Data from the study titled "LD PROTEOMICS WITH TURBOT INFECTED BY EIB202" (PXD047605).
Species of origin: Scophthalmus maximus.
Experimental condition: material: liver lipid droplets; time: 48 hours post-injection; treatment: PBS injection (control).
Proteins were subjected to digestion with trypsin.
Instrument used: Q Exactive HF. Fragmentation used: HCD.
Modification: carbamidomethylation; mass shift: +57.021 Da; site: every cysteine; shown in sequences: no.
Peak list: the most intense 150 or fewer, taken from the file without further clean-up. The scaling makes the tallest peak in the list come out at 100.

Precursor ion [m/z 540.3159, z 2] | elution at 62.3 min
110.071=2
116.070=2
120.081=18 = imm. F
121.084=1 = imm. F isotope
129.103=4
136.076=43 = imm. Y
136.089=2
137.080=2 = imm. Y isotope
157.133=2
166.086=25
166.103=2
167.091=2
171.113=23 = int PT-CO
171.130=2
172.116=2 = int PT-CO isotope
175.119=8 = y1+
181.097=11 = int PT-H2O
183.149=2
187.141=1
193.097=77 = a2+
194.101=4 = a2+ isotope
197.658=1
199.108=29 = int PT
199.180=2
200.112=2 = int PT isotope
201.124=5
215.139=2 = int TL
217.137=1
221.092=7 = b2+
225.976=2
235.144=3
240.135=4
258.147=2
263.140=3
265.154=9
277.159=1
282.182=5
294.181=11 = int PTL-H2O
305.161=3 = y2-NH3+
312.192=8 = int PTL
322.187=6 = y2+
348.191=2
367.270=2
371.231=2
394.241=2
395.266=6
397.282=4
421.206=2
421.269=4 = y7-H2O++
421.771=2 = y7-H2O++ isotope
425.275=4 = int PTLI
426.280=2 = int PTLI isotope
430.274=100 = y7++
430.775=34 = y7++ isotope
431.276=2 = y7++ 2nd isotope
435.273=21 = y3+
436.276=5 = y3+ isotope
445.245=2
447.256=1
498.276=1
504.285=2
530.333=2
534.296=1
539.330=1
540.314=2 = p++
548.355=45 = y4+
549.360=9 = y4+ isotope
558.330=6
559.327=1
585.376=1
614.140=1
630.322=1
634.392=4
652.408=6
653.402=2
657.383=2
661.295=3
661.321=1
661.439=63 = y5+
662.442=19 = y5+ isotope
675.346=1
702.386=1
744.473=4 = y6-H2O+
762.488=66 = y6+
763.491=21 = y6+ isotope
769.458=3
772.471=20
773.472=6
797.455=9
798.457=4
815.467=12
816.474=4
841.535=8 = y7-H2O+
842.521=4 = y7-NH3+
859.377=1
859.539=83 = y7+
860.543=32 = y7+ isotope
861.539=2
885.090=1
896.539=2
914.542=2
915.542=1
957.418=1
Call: GYPTLIIFR
Reliability: 0.99
PTMs: none
Formula: C53H82N12O12
Theoretical neutral mass: 1078.6175 Da
Error: -0.2 ppm
Matched intensity: 78%
Cleavages seen: 7 of 8
Residues whose order the peaks leave open: G1-Y2